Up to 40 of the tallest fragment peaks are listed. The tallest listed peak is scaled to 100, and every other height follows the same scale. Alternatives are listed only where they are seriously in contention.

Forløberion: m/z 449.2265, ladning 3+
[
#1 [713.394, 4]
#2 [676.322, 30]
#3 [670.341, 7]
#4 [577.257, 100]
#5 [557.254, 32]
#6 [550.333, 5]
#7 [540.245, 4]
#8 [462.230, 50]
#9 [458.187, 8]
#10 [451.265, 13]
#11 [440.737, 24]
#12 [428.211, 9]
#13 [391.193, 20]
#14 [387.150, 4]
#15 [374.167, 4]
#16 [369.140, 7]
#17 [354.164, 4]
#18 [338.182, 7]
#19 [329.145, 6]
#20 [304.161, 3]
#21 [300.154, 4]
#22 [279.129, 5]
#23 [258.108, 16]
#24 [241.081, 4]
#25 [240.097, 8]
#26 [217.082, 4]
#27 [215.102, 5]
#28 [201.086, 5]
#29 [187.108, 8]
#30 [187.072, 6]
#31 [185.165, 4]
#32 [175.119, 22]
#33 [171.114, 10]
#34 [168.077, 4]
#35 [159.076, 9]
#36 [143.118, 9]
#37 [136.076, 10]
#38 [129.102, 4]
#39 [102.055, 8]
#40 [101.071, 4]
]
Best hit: VAEQELVDASER
Confidence: very strong
PTMs: none
Chemical formula: C55H92N16O23
Matched intensity: 81%
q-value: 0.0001
Observed mass: 1344.658 Da
Order taken from the database: V1-A2
Annotation:
175.119 y1
304.161 y2
391.193 y3
462.230 y4
577.257 y5
676.322 y6
171.114 b2
300.154 b3
428.211 b4
557.254 b5
670.341 b6
374.167 y3-NH3
143.118 a2
159.076 int(AS)
187.072 int(DA)
187.108 int(VD-CO)
201.086 int(AE)
215.102 int(VD)
217.082 int(SE)
240.097 int(EQ-H2O)
258.108 int(EQ)
329.145 int(AEQ)
369.140 int(EQE-H2O)
387.150 int(EQE)
458.187 int(AEQE)
101.071 Q immonium
102.055 E immonium

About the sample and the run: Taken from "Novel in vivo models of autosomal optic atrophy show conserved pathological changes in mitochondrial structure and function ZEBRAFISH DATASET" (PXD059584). The specimen is from Danio rerio. The sample: material: larval heads. Proteolytic enzyme: trypsin. Acquired on Q Exactive. The software merged each recognised isotope cluster into one peak at charge 1.